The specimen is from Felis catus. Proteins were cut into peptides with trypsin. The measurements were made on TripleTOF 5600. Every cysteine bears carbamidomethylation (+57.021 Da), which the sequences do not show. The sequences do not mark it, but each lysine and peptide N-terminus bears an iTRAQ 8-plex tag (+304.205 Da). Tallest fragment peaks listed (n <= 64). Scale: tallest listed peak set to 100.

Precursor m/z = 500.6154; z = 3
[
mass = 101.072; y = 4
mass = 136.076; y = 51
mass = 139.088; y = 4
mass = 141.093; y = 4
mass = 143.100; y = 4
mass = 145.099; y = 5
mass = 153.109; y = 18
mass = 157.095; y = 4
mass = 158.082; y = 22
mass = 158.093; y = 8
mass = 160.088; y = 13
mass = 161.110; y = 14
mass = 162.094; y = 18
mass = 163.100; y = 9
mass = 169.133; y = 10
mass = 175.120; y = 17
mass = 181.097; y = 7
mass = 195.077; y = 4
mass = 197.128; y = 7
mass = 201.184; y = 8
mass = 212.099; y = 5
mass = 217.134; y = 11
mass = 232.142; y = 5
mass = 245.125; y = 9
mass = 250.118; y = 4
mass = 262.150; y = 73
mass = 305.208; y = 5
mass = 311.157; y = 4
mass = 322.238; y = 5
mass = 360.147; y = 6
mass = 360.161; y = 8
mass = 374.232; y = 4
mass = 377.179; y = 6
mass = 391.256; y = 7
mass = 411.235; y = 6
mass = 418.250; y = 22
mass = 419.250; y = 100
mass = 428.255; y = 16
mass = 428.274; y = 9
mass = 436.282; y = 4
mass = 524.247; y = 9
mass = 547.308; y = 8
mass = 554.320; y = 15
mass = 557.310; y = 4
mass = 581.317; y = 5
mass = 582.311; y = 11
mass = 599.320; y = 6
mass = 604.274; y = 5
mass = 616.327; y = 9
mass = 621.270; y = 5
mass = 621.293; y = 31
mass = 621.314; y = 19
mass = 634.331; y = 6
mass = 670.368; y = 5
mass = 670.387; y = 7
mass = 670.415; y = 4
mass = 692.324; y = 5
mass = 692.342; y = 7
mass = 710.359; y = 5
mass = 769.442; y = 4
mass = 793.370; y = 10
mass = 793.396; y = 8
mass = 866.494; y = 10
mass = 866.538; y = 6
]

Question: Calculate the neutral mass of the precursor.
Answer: Mass (neutral) 1498.824 Da, computed as (m/z − 1.00728) × 3.

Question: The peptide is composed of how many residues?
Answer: The peptide has 11 residues.

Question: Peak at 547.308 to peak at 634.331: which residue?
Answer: The residue mass of serine (S) is 87.032, which matches the gap of 87.023.

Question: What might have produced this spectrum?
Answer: NQSPVLEPVGR, 99%

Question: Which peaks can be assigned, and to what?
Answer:
175.12  y1 +R
232.14  y2 +G
428.26  y4 +PV
557.31  y5 +E
670.39  y6 +L
769.44  y7 +V
866.49  y8 +P
419.25  b1 +N
547.31  b2 +Q
634.33  b3 +S
158.09  y1-NH3
411.24  y4-NH3
616.33  b3-H2O
391.26  a1
305.21  intact tag